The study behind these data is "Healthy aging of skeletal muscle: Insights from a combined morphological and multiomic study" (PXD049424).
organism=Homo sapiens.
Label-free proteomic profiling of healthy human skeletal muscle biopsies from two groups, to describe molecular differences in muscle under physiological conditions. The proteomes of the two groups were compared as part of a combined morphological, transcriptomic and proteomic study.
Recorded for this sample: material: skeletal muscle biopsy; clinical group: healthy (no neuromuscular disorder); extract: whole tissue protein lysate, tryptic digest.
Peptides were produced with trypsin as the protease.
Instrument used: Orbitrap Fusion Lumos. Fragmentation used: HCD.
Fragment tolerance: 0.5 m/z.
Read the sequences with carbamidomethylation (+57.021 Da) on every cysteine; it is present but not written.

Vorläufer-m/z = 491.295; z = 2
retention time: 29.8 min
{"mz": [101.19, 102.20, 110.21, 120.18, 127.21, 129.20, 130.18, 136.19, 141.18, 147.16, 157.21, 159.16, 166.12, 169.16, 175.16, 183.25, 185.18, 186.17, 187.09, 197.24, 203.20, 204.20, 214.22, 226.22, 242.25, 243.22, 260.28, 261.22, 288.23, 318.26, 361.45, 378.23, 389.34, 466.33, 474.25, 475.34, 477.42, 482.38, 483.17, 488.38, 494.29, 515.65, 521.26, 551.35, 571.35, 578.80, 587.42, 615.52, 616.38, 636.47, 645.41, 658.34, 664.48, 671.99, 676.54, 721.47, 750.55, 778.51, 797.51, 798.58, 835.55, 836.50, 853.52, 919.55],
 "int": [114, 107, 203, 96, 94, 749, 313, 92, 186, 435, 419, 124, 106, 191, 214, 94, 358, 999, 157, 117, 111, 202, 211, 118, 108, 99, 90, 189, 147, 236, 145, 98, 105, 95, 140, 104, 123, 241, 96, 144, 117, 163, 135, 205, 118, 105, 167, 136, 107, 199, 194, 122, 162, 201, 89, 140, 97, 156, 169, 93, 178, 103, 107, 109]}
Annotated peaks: y2-H2O (186.17), y1-H2O (129.20), y1 (147.16), a1 (157.21), b1 (185.18), p-H2O^2+ (482.38), y4 (318.26), b5 (551.35), y2 (204.20), y3 (261.22), b9 (835.55), y9 (797.51), y7 (587.42), b6 (664.48), b8 (778.51), y6 (488.38), b7 (721.47), b4-NH3 (477.42), b4 (494.29), b9 isotope (836.50), b3-NH3 (378.23), a4 (466.33), y9 isotope (798.58)
First choice: [Formyl]-RPIVGLGGGK
P(correct): 0.90
PTMs: formylation on the N-terminus | Chemical formula: C43H76N14O12 | Bonds covered: 8 of 9 | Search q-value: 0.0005 | Protein: Four and a half LIM domains protein 3 (FHL3, Q13643) | Position in protein: 226-235 | Order not shown by the fragments: P2-I3